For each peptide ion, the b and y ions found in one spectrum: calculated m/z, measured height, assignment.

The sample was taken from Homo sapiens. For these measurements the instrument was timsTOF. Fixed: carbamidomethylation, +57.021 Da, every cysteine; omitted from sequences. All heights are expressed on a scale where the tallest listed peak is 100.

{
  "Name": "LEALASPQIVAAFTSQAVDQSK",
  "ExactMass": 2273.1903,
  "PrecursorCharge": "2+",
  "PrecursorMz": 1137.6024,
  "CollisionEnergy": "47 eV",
  "Mz": [314.171,362.203,477.230,498.292,585.324,647.336,775.394,810.436,862.427,923.520,1093.625,1181.580,1252.617,1351.685,1464.769,1689.881],
  "RelativeIntensity": [35.6,100.0,50.0,72.7,72.0,60.6,28.8,50.8,61.4,40.9,68.2,65.1,34.1,33.3,33.3,87.9],
  "annotation": ["b3","y3","y4","b5","b6","y6","y7","b8","y8","b9","b11","y11","y12","y13","y14","y16"]
}

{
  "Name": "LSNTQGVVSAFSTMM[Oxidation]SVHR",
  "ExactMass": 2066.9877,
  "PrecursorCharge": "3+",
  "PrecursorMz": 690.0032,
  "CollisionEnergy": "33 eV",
  "Mz": [416.214,635.289,645.314,684.824,734.358,762.869,776.354,799.431,826.898,877.422,886.463,964.434,1111.502,1269.571],
  "RelativeIntensity": [31.1,100.0,16.6,68.4,31.1,89.1,36.3,57.0,45.6,45.6,52.8,55.4,33.2,27.0],
  "annotation": ["b4","y11^2+","y5","y12^2+","y13^2+","y14^2+","y6","b8","y15^2+","y16^2+","b9","y8","y9","y11"]
}

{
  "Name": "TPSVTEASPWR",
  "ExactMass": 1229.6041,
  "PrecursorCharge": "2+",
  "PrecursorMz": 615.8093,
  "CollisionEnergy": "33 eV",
  "Mz": [286.140,361.198,458.251,615.298,616.320,745.363,846.410,945.479],
  "RelativeIntensity": [27.2,44.8,32.2,57.8,100.0,61.5,30.5,29.7],
  "annotation": ["b3","y2","y3","b6","y5","y6","y7","y8"]
}

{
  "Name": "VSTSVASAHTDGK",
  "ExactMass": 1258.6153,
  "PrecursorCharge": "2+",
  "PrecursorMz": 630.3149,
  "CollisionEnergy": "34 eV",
  "Mz": [319.161,420.209,474.256,545.293,557.268,628.305,632.325,715.337,786.374,885.442,941.469,972.474,1056.496,1073.522,1113.517,1160.554],
  "RelativeIntensity": [35.7,16.3,23.7,41.0,21.2,36.4,46.3,28.6,100.0,30.4,24.7,32.2,9.5,13.8,15.2,17.7],
  "annotation": ["y3","y4","b5","b6","y5","y6","b7","y7","y8","y9","b10","y10","b11","y11","b12","y12"]
}

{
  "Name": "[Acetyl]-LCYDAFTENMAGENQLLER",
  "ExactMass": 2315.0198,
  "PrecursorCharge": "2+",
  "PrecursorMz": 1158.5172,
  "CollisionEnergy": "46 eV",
  "Mz": [304.162,316.133,417.246,479.196,530.330,594.223,658.388,665.260,772.431,812.328,901.474,913.376,958.495,1029.532,1042.419,1156.462,1160.573,1274.616,1287.502,1358.539,1403.658,1504.706,1651.774],
  "RelativeIntensity": [51.1,24.2,30.8,45.0,93.4,40.1,19.2,68.1,100.0,68.7,33.0,26.4,85.2,43.9,30.8,39.6,28.6,34.1,25.3,49.4,19.2,22.5,18.1],
  "annotation": ["y2","b2","y3","b3","y4","b4","y5","b5","y6","b6","y7","b7","y8","y9","b8","b9","y10","y11","b10","b11","y12","y13","y14"]
}